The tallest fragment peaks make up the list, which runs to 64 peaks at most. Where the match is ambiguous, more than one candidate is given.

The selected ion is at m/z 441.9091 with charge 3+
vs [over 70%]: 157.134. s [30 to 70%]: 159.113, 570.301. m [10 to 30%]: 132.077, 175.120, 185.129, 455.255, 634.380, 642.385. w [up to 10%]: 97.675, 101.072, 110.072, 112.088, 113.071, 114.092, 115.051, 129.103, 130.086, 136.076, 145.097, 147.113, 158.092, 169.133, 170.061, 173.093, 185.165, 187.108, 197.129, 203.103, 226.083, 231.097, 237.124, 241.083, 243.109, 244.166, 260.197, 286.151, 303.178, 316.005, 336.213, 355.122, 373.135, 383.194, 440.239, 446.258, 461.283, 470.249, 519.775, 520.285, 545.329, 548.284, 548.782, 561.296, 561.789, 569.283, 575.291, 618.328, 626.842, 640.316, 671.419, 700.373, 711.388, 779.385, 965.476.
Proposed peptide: ALTELRAEHQR, confident
Mods: none
Molecular formula: C55H94N20O18
Monoisotopic mass: 1322.7055 Da
Precursor error: -0.0 ppm
Cleavages seen: 9 of 10
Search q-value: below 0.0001
From protein: Mitochondrial RNA binding complex 1 subunit (LtaPh_1615700, A0A640KEJ1)
Taxon: Leishmania tarentolae
Observed mass: 1322.705 Da
Peaks accounted for:
- 101.072: imm(Q)
- 110.072: imm(H)
- 112.088: imm(R-NH3)
- 157.134: a2
- 158.092: y1-NH3
- 175.120: y1
- 185.129: b2
- 203.103: internal TE-CO
- 231.097: internal TE
- 286.151: y2-NH3
- 303.178: y2
- 440.239: y3
- 455.255: y7²⁺
- 519.775: y8²⁺
- 561.296: y9-H2O²⁺
- 561.789: y9-NH3²⁺
- 569.283: y4
- 570.301: y9²⁺
- 618.328: y10-NH3²⁺
- 626.842: y10²⁺
- 640.316: y5
- 779.385: y6-NH3

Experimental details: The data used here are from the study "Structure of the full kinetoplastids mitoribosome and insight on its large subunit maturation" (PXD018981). Organisms in this study: Leishmania tarentolae and Trypanosoma cruzi cruzi. Proteins were proteolysed with trypsin. Instrument and fragmentation method: Q Exactive, HCD.